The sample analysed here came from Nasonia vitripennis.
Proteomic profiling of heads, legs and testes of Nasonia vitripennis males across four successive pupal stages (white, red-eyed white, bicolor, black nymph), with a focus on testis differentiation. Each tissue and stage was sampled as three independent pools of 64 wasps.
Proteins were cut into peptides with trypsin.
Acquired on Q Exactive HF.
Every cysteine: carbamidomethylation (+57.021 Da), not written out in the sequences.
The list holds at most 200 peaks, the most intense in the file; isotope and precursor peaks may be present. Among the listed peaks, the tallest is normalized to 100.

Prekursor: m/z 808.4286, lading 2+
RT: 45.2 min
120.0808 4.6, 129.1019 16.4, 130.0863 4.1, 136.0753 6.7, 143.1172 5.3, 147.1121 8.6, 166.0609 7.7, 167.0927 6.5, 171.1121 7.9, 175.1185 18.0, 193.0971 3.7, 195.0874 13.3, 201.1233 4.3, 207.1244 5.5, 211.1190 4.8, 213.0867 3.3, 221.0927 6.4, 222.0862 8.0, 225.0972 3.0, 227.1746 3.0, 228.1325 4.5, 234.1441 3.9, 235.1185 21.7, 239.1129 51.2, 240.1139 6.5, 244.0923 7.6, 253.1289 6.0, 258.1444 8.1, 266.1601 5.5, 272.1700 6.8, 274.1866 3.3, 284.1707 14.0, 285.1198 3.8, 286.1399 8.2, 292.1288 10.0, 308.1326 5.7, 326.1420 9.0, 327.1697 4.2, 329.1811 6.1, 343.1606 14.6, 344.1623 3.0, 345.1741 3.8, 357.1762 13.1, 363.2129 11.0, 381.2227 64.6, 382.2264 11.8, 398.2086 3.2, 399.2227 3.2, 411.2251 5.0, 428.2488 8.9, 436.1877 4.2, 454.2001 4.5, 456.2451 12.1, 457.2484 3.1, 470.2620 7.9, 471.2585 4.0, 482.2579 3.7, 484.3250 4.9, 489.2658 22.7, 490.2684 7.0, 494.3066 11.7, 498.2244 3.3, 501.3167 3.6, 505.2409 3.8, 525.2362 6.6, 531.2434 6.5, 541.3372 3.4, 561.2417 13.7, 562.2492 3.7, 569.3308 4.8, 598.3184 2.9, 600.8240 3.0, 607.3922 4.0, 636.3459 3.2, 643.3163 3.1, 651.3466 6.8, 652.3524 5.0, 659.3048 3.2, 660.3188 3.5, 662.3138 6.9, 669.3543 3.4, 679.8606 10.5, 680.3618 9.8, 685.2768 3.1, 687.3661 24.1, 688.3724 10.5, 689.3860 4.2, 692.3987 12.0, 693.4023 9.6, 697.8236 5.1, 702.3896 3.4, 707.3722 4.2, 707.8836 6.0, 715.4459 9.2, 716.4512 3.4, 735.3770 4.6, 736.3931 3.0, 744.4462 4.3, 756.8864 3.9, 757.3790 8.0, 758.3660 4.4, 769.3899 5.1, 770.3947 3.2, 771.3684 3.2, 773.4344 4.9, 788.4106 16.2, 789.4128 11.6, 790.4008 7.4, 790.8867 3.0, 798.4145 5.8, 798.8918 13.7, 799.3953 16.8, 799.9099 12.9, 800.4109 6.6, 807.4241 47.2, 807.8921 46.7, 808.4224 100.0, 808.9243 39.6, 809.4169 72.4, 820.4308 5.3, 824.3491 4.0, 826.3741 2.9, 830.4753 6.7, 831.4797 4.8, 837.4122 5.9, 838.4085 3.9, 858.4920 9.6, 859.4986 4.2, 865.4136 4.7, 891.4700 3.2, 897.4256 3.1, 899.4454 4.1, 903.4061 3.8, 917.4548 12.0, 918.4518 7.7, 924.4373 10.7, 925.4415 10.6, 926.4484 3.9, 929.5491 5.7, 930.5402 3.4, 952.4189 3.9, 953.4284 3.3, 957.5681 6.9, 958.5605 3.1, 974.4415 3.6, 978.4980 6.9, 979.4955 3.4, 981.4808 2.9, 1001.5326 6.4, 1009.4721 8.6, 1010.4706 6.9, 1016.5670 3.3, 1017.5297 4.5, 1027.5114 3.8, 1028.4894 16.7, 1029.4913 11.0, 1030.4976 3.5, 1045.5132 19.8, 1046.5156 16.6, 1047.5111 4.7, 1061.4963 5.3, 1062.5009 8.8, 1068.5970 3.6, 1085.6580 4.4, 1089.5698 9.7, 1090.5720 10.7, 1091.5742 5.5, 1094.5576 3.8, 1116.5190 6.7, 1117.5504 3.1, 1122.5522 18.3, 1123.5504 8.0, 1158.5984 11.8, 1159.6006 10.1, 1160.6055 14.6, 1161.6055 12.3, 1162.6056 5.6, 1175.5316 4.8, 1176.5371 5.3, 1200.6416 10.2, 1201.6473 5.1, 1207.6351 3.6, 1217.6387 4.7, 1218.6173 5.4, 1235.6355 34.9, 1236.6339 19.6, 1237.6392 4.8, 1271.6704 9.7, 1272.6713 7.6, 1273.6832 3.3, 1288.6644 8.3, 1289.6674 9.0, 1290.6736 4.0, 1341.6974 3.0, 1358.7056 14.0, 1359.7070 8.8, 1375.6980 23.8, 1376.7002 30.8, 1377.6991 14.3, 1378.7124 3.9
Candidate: SGISADQVNHLLPHK, probability 99%
Chemical formula: C70H114N22O22 | Calculated monoisotopic mass: 1614.8478 Da | Intensity explained: 24% | Bonds covered: 12 of 14 | Neutral mass: 1614.843 Da
Assigned peaks:
129.10	y1-H2O
130.09	y1-NH3
147.11	y1
258.14	b3
266.16	y2-H2O
284.17	y2
329.18	internal-GISA
343.16	internal-DQV
344.16	internal-DQV iso1
345.17	b4
363.21	y3-H2O
381.22	y3
382.23	y3 iso1
494.31	y4
505.24	b10++
531.24	b6
600.82	y10++
607.39	y5
636.35	y11++
679.86	y12++
680.36	y12++ iso1
735.38	b14++
744.45	y6
758.37	b8
799.91	prec-NH3++
800.41	prec-NH3++ iso1
858.49	y7
859.50	y7 iso1
957.57	y8
1009.47	b10
1010.47	b10 iso1
1068.60	y9-NH3
1094.56	a11
1122.55	b11
1123.55	b11 iso1
1200.64	y10
1201.65	y10 iso1
1207.64	a12
1218.62	b12-NH3
1235.64	b12
1236.63	b12 iso1
1237.64	b12 iso2
1341.70	y12-NH3
1358.71	y12
1359.71	y12 iso1